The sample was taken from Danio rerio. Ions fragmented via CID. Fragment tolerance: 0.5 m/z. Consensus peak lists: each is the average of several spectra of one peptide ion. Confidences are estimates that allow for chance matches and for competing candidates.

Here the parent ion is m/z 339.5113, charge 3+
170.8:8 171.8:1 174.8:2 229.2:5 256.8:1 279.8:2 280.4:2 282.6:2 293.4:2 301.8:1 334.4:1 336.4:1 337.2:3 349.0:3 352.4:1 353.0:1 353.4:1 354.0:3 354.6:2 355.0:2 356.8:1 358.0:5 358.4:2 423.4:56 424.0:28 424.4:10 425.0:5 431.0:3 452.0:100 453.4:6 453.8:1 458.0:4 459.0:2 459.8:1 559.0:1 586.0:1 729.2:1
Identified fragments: 458.0 (y4), 358.0 (y6++ +EK), 423.4 (y7++ +M), 452.0 (y8++ +G), 170.8 (b2 +IG), 431.0 (b4 +ME), 349.0 (y6-H2O++), 459.0 (y4 isotope)
Proposed sequence: IGMEKPADR
Posterior probability: 99%
Chemical formula: C42H73N13O14S; Calculated monoisotopic mass: 1015.5121 Da; Order not fixed by the main ion series: P6-R9